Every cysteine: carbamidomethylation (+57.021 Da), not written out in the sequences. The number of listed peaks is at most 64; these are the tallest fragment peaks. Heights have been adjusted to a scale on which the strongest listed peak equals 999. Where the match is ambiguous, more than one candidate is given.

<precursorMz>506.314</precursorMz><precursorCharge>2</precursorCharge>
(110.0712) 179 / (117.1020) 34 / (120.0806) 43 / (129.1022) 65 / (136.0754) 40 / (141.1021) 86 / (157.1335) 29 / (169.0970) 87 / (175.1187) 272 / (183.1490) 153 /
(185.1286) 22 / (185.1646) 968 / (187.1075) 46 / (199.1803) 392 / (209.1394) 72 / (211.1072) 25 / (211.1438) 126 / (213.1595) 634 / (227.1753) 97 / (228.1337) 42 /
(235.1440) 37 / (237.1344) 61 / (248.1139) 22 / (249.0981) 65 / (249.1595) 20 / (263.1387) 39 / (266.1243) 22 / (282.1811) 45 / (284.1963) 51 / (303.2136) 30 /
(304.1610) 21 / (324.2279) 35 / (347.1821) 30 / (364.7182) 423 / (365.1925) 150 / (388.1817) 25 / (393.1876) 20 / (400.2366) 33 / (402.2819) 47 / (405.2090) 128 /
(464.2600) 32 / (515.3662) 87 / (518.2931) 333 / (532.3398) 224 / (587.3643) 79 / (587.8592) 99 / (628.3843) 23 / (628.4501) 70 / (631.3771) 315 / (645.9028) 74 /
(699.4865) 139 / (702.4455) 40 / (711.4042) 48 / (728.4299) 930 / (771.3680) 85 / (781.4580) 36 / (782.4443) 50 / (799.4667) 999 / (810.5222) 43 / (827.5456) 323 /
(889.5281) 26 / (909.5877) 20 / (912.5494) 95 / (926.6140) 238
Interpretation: VIAPLLTER (0.99)
Modifications: none | Calculated mass: 1010.6124 Da | Cleavages seen: 8 of 8 | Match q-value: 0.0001 | From protein: Inward rectifier potassium channel 13 (KCNJ13, E1BN00) | Position in protein: 8-16 | Precursor neutral mass: 1010.613 Da | Residues the ladder does not order: none
Annotation: internal AP-CO (141.1021), internal IA-CO (157.1335), internal AP (169.0970), y1 (175.1187), internal PL-CO (183.1490), internal IA (185.1286), a2 (185.1646), internal PL (211.1438), b2 (213.1595), internal IAP (282.1811), b3 (284.1963), y2 (304.1610), internal PLL (324.2279), y6++ (364.7182), y3-NH3 (388.1817), y7++ (400.2366), y3 (405.2090), y4 (518.2931), y5 (631.3771), y6-NH3 (711.4042), y6 (728.4299), y7-H2O (781.4580), y7-NH3 (782.4443), y7 (799.4667), y8 (912.5494)
Likely also present: LIVQHVQALLVKR, charge 3, m/z 506.33; its peaks: b2 (227.1753), y2 (303.2136), y3 (402.2819), y4 (515.3662), y5 (628.4501), y6 (699.4865), y7 (827.5456), b8 (889.5281), y8 (926.6140)

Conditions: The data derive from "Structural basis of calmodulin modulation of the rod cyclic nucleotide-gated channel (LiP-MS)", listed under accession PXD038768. The sample originates from Bos taurus. Sample conditions: material: rod outer segment membranes. For digestion, trypsin was used. Acquired on Orbitrap Exploris 480 with HCD.